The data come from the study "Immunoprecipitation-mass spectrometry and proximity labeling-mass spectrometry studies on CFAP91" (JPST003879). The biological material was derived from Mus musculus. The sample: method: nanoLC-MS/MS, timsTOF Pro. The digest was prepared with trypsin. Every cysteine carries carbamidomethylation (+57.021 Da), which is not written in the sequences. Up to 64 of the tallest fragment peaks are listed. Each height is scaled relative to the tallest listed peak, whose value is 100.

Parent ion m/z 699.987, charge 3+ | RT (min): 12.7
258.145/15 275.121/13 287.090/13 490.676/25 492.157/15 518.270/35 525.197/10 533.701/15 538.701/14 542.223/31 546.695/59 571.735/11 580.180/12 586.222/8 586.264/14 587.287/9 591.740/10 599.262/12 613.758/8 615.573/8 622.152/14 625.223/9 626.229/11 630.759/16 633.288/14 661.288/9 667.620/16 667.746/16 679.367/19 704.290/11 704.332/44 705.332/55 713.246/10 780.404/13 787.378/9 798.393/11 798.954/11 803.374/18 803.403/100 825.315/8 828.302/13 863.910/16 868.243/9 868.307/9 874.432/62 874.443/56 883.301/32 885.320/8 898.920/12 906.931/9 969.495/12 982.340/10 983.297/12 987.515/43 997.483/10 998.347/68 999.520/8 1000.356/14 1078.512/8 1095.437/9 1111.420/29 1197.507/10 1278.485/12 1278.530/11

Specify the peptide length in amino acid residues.
The peptide is 19 residues long.

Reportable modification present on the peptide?
Negative.

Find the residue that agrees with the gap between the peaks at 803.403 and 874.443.
Between the peaks lies a gap of 71.040, matching alanine (A), for which the residue mass is 71.037.

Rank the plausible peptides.
DGNSEEHNDILAVADWGQK (prob. 99%)

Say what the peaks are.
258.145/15[y2-NH3] 275.121/13[?] 287.090/13[?] 490.676/25[b9-H2O 2+] 492.157/15[?] 518.270/35[y4] 525.197/10[?] 533.701/15[?] 538.701/14[?] 542.223/31[?] 546.695/59[?] 571.735/11[?] 580.180/12[?] 586.222/8[?] 586.264/14[?] 587.287/9[?] 591.740/10[?] 599.262/12[?] 613.758/8[?] 615.573/8[?] 622.152/14[?] 625.223/9[?] 626.229/11[?] 630.759/16[?] 633.288/14[y5] 661.288/9[?] 667.620/16[?] 667.746/16[?] 679.367/19[?] 704.290/11[?] 704.332/44[y6] 705.332/55[?] 713.246/10[?] 780.404/13[?] 787.378/9[?] 798.393/11[y14 2+] 798.954/11[?] 803.374/18[?] 803.403/100[y7] 825.315/8[?] 828.302/13[?] 863.910/16[?] 868.243/9[?] 868.307/9[?] 874.432/62[?] 874.443/56[y8] 883.301/32[b8] 885.320/8[?] 898.920/12[?] 906.931/9[?] 969.495/12[?] 982.340/10[?] 983.297/12[?] 987.515/43[y9] 997.483/10[?] 998.347/68[b9] 999.520/8[?] 1000.356/14[?] 1078.512/8[?] 1095.437/9[?] 1111.420/29[b10] 1197.507/10[?] 1278.485/12[?] 1278.530/11[b12-NH3]

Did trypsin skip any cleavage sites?
It has none.